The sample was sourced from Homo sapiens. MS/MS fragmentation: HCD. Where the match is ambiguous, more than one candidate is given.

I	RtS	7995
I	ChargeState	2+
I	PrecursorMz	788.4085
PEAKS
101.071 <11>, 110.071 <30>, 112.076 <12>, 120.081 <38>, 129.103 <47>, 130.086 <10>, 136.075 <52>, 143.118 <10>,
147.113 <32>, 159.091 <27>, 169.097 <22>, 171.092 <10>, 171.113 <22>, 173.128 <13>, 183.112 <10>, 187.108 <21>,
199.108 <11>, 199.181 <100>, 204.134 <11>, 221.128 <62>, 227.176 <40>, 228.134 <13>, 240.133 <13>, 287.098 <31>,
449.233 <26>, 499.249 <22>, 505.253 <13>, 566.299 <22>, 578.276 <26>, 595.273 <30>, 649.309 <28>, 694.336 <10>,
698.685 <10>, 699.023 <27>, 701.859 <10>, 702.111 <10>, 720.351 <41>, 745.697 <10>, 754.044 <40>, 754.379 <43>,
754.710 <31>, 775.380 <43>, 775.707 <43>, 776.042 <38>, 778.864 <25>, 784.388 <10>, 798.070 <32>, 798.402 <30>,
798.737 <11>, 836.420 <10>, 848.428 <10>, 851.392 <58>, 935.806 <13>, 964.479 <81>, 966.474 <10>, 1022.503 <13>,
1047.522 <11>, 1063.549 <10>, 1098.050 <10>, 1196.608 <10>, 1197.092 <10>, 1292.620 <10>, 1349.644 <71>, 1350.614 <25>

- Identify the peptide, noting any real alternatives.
  ILGGGDVLMAAETGSGK (very high)

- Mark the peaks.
  147.113	y1
204.134	y2
449.233	y5
578.276	y6
649.309	y7
720.351	y8
851.392	y9
964.479	y10
1063.549	y11
1292.620	y14
1349.644	y15
227.176	b2
129.103	y1-18
130.086	y1-17
187.108	y2-17
199.181	a2
228.134	LGG internal
287.098	GGGD internal

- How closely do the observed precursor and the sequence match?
  Compared with the calculated m/z (788.4060), the error amounts to +3.2 ppm.

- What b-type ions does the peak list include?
  b2.